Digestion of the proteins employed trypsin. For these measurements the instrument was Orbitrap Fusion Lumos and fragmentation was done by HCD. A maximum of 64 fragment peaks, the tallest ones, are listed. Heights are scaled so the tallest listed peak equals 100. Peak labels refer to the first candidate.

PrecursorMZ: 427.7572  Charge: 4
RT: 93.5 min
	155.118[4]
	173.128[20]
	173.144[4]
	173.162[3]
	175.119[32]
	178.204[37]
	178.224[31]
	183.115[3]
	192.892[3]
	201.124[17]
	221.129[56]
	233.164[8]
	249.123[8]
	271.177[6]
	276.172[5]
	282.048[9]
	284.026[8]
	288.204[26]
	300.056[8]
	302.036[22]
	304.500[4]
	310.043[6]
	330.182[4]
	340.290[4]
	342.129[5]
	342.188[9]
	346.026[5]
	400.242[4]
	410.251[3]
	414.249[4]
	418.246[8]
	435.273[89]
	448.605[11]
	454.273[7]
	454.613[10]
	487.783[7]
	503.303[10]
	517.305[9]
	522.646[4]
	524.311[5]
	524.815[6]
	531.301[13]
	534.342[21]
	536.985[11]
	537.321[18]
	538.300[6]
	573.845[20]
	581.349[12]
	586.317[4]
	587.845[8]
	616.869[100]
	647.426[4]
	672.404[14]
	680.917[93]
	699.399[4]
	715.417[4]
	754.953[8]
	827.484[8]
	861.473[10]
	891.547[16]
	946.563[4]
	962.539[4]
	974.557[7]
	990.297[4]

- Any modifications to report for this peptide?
  No, none to report.

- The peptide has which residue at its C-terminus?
  The residue is arginine (R).

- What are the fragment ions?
  175.119 y1 +R, 288.204 y2 +I, 435.273 y3 +F, 534.342 y4 +V, 647.426 y5 +L, 891.547 y7 +PF, 581.349 y9^2+ +NR, 616.869 y10^2+ +A, 680.917 y11^2+ +K, 503.303 y12^3+ +F, 536.985 y13^3+ +T, 201.124 b2 +VT, 531.301 b9^2+, 587.845 b10^2+ +L, 271.177 y2-17, 418.246 y3-17, 672.404 y11-17^2+, 183.115 b2-18, 330.182 b3-18, 173.128 a2, 221.129 int TF-28, 249.123 int TF, 276.172 int FK, 342.188 int ANR, 537.321 y13^3+ M+1

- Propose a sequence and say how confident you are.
  VTFKANRPFLVFIR (99%)

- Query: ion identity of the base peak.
  m/z 616.869 corresponds to y10^2+, i.e. the last 10 residues (ANRPFLVFIR), charge 2+.